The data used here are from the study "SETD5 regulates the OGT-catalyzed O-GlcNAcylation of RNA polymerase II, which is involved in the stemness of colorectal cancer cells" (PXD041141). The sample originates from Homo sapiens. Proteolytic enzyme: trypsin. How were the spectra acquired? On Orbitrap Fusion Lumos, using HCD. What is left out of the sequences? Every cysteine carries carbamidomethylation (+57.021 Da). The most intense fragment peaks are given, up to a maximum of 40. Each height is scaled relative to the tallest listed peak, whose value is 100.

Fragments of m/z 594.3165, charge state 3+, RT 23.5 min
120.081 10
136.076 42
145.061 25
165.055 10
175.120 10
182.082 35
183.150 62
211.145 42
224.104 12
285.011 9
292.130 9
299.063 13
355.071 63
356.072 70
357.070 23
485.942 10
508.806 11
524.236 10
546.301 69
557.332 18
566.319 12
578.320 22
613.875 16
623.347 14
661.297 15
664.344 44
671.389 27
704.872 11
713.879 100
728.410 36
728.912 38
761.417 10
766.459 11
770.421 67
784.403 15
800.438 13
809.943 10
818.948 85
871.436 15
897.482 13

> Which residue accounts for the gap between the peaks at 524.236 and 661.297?
The interval measures 137.061 and matches histidine (H), residue mass 137.059.

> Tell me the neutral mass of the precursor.
Using (m/z − 1.00728) × 3, the mass is 1779.928 Da.

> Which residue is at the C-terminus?
Tyrosine, i.e. Y.

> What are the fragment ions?
y1	182.082
y5	524.236
y6	661.297
y8	871.436
y10 2+	578.320
y12 2+	664.344
y13 2+	713.879
y14 2+	770.421
y15 2+	818.948
y15 3+	546.301
b2	145.061
b16 2+	800.438
y13-H2O 2+	704.872
y14-H2O 2+	761.417
y15-H2O 2+	809.943
b3-H2O	224.104
PL-CO internal	183.150
PL internal	211.145
Y immonium	136.076

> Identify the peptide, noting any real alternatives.
GSPLVGDRKPLHLDGGY 0.99